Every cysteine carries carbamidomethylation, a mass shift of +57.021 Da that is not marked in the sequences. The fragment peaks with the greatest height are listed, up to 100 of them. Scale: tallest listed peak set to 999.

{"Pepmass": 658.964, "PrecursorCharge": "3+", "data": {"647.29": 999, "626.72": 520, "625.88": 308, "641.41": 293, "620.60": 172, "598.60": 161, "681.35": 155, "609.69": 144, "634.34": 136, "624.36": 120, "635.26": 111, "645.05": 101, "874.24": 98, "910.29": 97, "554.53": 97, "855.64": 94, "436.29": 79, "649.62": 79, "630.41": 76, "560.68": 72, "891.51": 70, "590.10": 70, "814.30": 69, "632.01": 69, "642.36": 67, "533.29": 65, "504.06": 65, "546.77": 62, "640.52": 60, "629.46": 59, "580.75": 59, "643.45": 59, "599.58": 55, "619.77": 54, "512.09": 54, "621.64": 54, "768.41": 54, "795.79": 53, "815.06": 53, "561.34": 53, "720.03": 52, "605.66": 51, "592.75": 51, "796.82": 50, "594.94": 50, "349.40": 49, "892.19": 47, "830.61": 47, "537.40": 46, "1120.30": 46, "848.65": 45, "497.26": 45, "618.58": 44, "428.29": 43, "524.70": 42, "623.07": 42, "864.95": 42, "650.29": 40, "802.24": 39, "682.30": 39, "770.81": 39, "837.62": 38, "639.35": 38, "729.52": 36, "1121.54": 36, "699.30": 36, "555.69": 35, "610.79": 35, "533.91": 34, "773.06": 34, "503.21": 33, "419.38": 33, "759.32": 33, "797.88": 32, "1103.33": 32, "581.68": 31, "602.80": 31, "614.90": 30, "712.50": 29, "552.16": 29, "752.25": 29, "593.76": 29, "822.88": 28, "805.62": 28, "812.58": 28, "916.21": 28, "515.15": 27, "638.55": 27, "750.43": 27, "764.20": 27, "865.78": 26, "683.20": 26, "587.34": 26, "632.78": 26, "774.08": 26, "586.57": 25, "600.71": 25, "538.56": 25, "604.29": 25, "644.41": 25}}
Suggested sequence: NNSDS[Phospho]AKLPISSGSTSSSR (medium) or NNS[Phospho]DSAKLPISSGSTSSSR (very low)
Taxon: Mus musculus; Neutral mass: 1973.870 Da
Peak labels under the best match: 436.29 (y4), 537.40 (y5), 624.36 (y6), 626.72 (prec-H3PO4^3), 645.05 (y13-H2O^2), 681.35 (y7), 682.30 (y7 13C), 768.41 (y8), 855.64 (y9), 874.24 (y17^2), 910.29 (b8)

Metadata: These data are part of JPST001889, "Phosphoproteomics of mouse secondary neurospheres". Organism(s): Mus musculus. Proteins extracted from secondary neurospheres, digested, phosphopeptides enriched by HAMMOC (hydroxy acid-modified metal oxide chromatography), label-free nanoLC-MS/MS on LTQ Orbitrap, Mascot search, phosphopeptide peak areas clustered. Experimental condition: material: secondary neurospheres (neural stem cells). Digested with trypsin. Measurements were performed with LTQ Orbitrap as the instrument. Fragment masses are of low resolution, good to about 0.5 m/z.